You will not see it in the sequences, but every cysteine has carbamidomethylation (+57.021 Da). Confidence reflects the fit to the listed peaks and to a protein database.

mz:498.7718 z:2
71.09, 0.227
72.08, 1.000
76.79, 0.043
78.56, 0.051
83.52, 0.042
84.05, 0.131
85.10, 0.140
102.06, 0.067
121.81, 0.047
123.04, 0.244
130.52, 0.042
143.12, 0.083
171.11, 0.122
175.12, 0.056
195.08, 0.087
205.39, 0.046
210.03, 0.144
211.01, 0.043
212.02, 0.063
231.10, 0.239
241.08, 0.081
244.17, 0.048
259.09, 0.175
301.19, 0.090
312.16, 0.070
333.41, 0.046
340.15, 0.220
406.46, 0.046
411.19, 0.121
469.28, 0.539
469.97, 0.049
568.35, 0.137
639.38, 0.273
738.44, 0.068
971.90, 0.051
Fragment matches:
  72.08 imm. V
  84.05 imm. E-18
  102.06 a1
  143.12 internal-VA-28
  171.11 internal-VA
  231.10 a2
  241.08 b2-18
  244.17 y2
  259.09 b2
  301.19 y3
  340.15 b3-18
  411.19 b4-18
  469.28 y5
  568.35 y6
  639.38 y7
  738.44 y8
Candidate sequences:
* EEVAVPAGPK	99%
Modified residues: none; Mass error: +0.3 ppm; Share of listed intensity explained: 69%; Protein: ATP synthase F1 complex delta/epsilon subunit N-terminal domain-containing protein (CHLRE_11g467707v5, A8J9X1); Location: 25-34; Neutral mass: 995.529 Da; Order not shown by the fragments: P6-A7, P9-K10

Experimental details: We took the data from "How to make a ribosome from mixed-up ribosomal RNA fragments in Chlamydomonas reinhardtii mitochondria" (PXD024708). Taxonomy: Chlamydomonas reinhardtii. The digestion used trypsin. Source instrument: Q Exactive.